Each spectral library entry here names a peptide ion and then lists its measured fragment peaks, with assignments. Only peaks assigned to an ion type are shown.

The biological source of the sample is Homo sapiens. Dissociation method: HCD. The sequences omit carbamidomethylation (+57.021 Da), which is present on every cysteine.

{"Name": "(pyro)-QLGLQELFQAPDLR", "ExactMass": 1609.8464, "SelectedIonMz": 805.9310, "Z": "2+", "msms": [[120.0810, 79, "imm F"], [143.1178, 17, "internal LG-CO"], [171.1130, 20, "internal LG"], [175.1187, 19, "y1"], [242.1496, 16, "internal LQ"], [258.1085, 36, "internal QE"], [288.2029, 91, "y2"], [367.2339, 48, "a4"], [395.2292, 46, "b4"], [500.2840, 63, "y4"], [523.2870, 36, "b5"], [571.3211, 52, "y5"], [652.3307, 100, "b6"], [699.3804, 46, "y6"], [846.4474, 88, "y7"], [959.5306, 51, "y8"], [1088.5729, 75, "y9"], [1199.6022, 18, "y10-NH3"]]}
Estimated confidence: very strong

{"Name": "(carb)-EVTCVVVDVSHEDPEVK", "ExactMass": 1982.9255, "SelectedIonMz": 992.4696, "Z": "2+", "msms": [[147.1128, 19, "y1"], [173.0557, 62, "b1"], [227.1017, 27, "internal PE"], [244.1285, 10, "a2"], [246.1807, 35, "y2"], [262.0845, 12, "internal TC"], [272.1222, 59, "b2"], [355.1589, 47, "b3-H2O"], [361.1530, 23, "internal VTC"], [373.1724, 37, "b3"], [382.1354, 20, "internal HED"], [469.1665, 11, "internal SHED"], [472.2768, 100, "y4"], [587.3031, 10, "y5"], [716.3400, 8, "y6"], [731.3333, 9, "b6"], [853.4036, 9, "y7"], [940.4327, 8, "y8"], [1039.5004, 9, "y9"], [1154.5400, 21, "y10"], [1155.5359, 21, "y10 isotope"], [1253.6010, 25, "y11"], [1352.6547, 24, "y12"]]}
Estimated confidence: very strong

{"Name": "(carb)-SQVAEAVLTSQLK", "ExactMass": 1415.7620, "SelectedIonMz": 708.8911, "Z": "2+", "msms": [[129.1022, 10, "y1-H2O"], [130.0862, 8, "y1-NH3"], [147.1128, 16, "y1"], [171.1129, 6, "internal VA"], [198.0873, 32, "internal SQ-H2O"], [215.1390, 6, "internal LT"], [216.0978, 25, "internal SQ"], [241.0930, 100, "b2-H2O"], [259.1035, 31, "b2"], [260.1968, 14, "y2"], [272.1242, 8, "internal AEA"], [300.1553, 11, "internal VAE"], [317.1454, 6, "internal TSQ"], [330.1778, 9, "a3"], [358.1719, 66, "b3"], [370.2451, 6, "y3-H2O"], [371.1923, 12, "internal VAEA"], [371.2278, 10, "y3-NH3"], [388.2550, 11, "y3"], [429.2087, 27, "b4"], [430.2293, 10, "internal LTSQ"], [475.2871, 32, "y4"], [558.2513, 19, "b5"], [576.3348, 34, "y5"], [629.2913, 14, "b6"], [689.4191, 33, "y6"], [728.3560, 7, "b7"], [788.4873, 22, "y7"], [859.5244, 27, "y8"], [970.5572, 7, "y9-H2O"], [988.5667, 31, "y9"], [1059.6039, 53, "y10"], [1158.6702, 12, "y11"]]}
Estimated confidence: very strong